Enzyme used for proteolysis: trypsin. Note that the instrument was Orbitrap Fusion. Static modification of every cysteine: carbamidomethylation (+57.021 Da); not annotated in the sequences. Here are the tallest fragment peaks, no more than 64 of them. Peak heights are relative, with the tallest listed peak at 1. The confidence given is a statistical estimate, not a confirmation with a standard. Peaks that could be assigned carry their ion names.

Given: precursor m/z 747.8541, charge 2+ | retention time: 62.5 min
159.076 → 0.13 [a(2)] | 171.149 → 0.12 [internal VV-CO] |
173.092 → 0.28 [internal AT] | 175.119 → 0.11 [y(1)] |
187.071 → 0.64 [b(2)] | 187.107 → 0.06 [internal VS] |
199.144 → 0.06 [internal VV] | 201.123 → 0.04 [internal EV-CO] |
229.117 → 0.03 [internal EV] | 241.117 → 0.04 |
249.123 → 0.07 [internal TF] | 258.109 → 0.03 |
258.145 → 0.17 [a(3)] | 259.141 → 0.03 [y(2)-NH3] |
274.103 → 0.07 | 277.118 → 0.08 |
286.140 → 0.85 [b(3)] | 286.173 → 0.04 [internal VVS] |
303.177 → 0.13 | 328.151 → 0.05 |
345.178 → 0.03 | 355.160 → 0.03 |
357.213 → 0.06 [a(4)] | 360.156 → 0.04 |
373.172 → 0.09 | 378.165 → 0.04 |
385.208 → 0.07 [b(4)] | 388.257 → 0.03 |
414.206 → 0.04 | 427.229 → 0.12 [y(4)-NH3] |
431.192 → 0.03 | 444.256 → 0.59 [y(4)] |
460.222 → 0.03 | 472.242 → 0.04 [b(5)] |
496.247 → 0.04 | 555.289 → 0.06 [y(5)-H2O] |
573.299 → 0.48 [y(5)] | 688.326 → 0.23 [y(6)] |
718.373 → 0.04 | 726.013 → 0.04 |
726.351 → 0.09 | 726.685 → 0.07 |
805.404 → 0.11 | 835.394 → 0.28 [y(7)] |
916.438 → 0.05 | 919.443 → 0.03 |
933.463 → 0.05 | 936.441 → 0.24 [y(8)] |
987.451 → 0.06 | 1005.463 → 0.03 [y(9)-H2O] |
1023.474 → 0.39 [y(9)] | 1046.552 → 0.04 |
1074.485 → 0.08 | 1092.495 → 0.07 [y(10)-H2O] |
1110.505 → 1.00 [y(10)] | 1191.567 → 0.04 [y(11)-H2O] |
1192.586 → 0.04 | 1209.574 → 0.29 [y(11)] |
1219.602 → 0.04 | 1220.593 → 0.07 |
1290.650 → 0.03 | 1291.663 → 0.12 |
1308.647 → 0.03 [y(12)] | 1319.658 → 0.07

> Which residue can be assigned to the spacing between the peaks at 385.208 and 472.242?
They sit 87.034 apart, and that matches serine (S) (residue mass 87.032).

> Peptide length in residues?
Residue count: 14.

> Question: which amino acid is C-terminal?
Arginine [R].

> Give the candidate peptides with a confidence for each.
GEVVSSTFDEPATR (confidence 99%)
Likely also present: FETALQSGSADAVAK/2 at m/z 747.88, with b(2) 277.12, b(3) 378.17, y(4) 388.26, y(8) 718.37, y(9) 805.40, y(10) 933.46, y(11) 1046.55